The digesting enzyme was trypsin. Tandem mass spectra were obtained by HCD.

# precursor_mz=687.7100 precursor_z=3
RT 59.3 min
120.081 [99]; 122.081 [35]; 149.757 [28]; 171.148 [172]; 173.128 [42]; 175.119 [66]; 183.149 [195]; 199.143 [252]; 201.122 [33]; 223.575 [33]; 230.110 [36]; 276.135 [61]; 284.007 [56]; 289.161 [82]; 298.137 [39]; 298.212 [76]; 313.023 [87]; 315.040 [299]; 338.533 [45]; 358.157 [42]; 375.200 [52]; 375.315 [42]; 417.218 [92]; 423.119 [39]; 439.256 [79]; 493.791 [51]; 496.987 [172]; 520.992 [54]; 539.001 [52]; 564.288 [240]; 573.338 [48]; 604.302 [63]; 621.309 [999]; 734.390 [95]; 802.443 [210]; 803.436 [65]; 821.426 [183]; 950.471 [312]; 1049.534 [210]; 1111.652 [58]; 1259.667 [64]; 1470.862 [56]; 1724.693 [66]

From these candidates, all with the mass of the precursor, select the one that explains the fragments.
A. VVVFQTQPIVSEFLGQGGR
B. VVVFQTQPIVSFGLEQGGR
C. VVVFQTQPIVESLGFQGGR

C, sequence VVVFQTQPIVESLGFQGGR.

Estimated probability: 99%
Fragment ions:
y(1): 175.119
y(3): 289.161
y(4): 417.218
y(5): 564.288
y(6): 621.309
y(7): 734.390
y(8): 821.426
y(9): 950.471
y(10): 1049.534
y(12): 1259.667
b(2): 199.143
b(3): 298.212
b(5): 573.338
b(7): 802.443
b(10): 1111.652
a(2): 171.148
int. SL-CO: 173.128
int. SL: 201.122
int. FQ: 276.135
int. VFQ: 375.200
int. PIVE: 439.256
imm(F): 120.081